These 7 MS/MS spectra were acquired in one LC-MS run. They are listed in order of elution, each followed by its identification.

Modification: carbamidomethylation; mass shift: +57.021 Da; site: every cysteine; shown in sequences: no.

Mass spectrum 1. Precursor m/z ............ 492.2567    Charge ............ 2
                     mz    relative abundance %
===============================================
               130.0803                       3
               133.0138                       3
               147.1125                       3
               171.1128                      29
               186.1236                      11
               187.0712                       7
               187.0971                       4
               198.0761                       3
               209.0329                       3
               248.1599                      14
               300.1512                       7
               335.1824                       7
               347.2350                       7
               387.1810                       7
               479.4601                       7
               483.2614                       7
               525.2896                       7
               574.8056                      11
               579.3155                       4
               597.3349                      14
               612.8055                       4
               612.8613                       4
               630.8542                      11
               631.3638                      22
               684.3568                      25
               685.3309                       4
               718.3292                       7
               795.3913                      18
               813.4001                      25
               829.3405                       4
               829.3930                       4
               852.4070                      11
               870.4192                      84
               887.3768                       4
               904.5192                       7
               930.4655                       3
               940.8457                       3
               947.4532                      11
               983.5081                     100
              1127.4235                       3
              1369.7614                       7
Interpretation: LGESSYVTK (99%)
Peak assignments: 983.5081 -> prec | 870.4192 -> y8 | 171.1128 -> b2 | 813.4001 -> y7 | 684.3568 -> y6 | 795.3913 -> y7-H2O | 248.1599 -> y2 | 852.4070 -> y8-H2O | 187.0712 -> internal GE | 300.1512 -> b3 | 579.3155 -> y5-H2O | 147.1125 -> y1

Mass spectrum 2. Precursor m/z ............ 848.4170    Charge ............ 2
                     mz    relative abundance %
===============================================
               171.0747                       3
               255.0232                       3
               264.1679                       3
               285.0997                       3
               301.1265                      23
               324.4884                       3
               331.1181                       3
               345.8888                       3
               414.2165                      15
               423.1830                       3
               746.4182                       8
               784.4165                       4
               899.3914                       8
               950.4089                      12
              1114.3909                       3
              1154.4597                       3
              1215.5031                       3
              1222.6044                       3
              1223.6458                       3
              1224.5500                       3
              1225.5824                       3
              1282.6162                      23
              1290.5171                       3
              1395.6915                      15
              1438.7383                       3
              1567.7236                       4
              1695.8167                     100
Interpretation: YHLGMNYARPTTSGK (90%)
Peak assignments: 1695.8167 -> prec | 301.1265 -> b2 | 1282.6162 -> y12 | 1395.6915 -> y13 | 414.2165 -> b3 | 950.4089 -> b8 | 746.4182 -> y7 | 1225.5824 -> y11

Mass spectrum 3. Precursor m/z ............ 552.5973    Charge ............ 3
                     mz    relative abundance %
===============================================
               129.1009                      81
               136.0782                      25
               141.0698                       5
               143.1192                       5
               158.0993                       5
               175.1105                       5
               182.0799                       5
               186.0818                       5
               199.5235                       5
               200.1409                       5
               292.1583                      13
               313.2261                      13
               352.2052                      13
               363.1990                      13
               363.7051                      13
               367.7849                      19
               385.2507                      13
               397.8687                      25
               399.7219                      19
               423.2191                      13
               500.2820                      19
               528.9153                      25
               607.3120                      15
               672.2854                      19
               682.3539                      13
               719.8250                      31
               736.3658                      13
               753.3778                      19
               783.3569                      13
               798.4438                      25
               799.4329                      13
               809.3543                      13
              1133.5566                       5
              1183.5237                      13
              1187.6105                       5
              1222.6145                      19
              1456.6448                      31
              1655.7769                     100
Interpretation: AKLCKEDYTIHYD (90%)
Peak assignments: 1655.7769 -> prec | 719.8250 -> y11-H2O^2+ | 1456.6448 -> y11 | 136.0782 -> Y immonium | 528.9153 -> y12^3+ | 672.2854 -> y10^2+ | 1222.6145 -> b10 | 313.2261 -> b3 | 423.2191 -> b7^2+ | 1183.5237 -> y9 | 200.1409 -> b2

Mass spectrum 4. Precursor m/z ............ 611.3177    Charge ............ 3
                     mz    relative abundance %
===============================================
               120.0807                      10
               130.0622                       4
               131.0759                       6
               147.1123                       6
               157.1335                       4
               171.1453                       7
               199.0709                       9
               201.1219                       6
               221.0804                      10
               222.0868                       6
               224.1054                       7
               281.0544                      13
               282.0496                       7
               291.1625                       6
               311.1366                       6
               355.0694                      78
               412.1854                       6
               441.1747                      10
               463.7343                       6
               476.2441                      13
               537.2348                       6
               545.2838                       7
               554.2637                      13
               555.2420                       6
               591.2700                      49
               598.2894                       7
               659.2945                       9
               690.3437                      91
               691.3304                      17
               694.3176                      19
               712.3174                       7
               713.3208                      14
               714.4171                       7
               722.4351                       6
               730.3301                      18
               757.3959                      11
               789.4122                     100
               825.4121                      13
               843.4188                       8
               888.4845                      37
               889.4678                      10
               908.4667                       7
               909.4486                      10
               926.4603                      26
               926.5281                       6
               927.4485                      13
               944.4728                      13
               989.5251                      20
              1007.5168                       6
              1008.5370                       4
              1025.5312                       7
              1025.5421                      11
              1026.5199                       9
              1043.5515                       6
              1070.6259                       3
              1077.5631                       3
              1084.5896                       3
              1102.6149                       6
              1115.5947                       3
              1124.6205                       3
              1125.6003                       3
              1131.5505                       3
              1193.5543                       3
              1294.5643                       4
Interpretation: ESAGNLSALTVVVDNAGSK (99%)
Peak assignments: 789.4122 -> y8 | 690.3437 -> y7 | 591.2700 -> y6 | 888.4845 -> y9 | 926.4603 -> b10-H2O | 989.5251 -> y10 | 730.3301 -> b8 | 713.3208 -> b8-NH3 | 825.4121 -> b9-H2O | 554.2637 -> b6-H2O | 476.2441 -> y5 | 927.4485 -> b10-NH3 | 944.4728 -> b10 | 441.1747 -> b5-H2O | 199.0709 -> b2-H2O | 659.2945 -> b7 | 1026.5199 -> b11-NH3 | 843.4188 -> b9 | 1025.5312 -> b11-H2O | 712.3174 -> b8-H2O | 1102.6149 -> y11 | 147.1123 -> y1 | 201.1219 -> internal LS | 291.1625 -> y3 | 555.2420 -> b6-NH3 | 1043.5515 -> b11 | 1084.5896 -> y11-H2O | 1125.6003 -> b12-NH3

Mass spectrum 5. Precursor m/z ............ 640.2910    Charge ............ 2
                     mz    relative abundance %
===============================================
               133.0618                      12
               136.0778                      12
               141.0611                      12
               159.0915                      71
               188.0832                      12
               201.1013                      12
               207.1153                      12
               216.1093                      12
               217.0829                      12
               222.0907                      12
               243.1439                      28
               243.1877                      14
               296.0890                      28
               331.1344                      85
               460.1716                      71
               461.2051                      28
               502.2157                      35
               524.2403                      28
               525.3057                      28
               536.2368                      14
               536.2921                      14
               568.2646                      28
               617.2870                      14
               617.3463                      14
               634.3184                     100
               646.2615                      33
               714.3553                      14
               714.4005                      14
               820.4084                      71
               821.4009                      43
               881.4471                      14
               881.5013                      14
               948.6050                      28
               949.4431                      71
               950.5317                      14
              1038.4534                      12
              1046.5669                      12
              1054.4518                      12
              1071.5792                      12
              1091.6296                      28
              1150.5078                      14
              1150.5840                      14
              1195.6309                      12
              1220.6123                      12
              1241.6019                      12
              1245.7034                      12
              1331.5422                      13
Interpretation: SGWEWPENFK (90%)
Peak assignments: 634.3184 -> y5 | 159.0915 -> W immonium | 820.4084 -> y6 | 949.4431 -> y7 | 646.2615 -> b5 | 568.2646 -> y8^2+ | 617.2870 -> y5-NH3

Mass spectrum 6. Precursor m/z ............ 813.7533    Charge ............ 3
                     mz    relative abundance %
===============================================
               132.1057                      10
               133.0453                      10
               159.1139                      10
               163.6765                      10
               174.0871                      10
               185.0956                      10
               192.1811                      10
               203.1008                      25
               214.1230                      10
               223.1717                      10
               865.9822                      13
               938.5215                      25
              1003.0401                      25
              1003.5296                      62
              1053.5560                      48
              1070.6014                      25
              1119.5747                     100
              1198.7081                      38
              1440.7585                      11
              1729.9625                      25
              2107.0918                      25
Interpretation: TTMTEFQTMGIKPYLLYVFR (90%)
Peak assignments: 1053.5560 -> y17^2+ | 1198.7081 -> y9 | 203.1008 -> b2 | 938.5215 -> y15^2+ | 1003.0401 -> y16^2+ | 1070.6014 -> y8 | 185.0956 -> b2-H2O

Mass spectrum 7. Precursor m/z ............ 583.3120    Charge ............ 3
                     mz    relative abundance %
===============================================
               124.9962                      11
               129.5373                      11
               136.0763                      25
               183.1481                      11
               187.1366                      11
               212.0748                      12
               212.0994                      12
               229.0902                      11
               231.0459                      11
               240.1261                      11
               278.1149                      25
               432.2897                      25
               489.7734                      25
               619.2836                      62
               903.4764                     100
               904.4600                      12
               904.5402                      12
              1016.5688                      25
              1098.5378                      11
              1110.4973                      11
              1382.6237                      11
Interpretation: NYLNNLLDDLQTLAK (90%)
Peak assignments: 903.4764 -> y8 | 619.2836 -> b5 | 136.0763 -> Y immonium | 278.1149 -> b2 | 432.2897 -> y4 | 1016.5688 -> y9

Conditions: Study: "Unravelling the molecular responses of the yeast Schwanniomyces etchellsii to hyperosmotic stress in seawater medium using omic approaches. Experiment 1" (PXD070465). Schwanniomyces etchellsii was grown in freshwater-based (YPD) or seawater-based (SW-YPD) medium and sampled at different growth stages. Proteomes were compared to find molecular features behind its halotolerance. Sample conditions: organism: Schwanniomyces etchellsii; strain: CECT 11406; material: yeast cells. Enzyme: trypsin. The measurements were made on TripleTOF 6600+.